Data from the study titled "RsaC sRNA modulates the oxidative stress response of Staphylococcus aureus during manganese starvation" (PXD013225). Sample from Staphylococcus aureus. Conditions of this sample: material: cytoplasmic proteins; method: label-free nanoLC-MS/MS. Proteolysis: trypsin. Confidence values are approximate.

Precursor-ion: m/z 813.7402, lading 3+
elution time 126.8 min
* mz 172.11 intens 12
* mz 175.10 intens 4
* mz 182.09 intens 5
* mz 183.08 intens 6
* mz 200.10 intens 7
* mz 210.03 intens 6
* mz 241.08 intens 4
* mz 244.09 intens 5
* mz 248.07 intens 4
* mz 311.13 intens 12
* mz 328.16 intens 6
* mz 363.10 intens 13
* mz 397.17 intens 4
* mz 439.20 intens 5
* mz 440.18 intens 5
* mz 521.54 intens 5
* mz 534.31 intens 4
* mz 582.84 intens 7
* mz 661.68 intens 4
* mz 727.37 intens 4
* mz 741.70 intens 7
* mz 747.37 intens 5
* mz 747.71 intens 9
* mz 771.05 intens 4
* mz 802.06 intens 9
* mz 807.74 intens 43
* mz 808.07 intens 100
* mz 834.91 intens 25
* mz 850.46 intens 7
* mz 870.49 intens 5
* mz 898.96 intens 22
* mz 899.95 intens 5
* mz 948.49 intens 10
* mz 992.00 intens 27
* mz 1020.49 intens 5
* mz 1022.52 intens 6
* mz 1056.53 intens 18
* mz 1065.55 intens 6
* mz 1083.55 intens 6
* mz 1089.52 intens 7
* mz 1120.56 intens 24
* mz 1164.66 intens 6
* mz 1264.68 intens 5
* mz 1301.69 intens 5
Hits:
* QAQESVKSEAERAGQFYINQR	0.90
Modifications: none
Chemical formula: C103H163N33O36
Calculated mass: 2438.1938 Da
Mass error: +2.0 ppm
Explained intensity: 69%
Bond coverage: 7 of 20
Protein match: Small ribosomal subunit protein uS2 (rpsB, P66543)
Residues: 75-95
Order not fixed by the main ion series: S8-R21
Annotation:
- a2, 172.11
- b2-H2O, 182.09
- b2-NH3, 183.08
- b2, 200.10
- b3-NH3, 311.13
- b3, 328.16
- int. QFY, 439.20
- b4-NH3, 440.18
- y19^3, 747.37
- y20^3, 771.05
- parent-H2O^3, 807.74
- parent-NH3^3, 808.07
- y14^2, 834.91
- y15^2, 898.96
- y16^2, 948.49
- y17^2, 992.00
- y18^2, 1056.53
- y19^2, 1120.56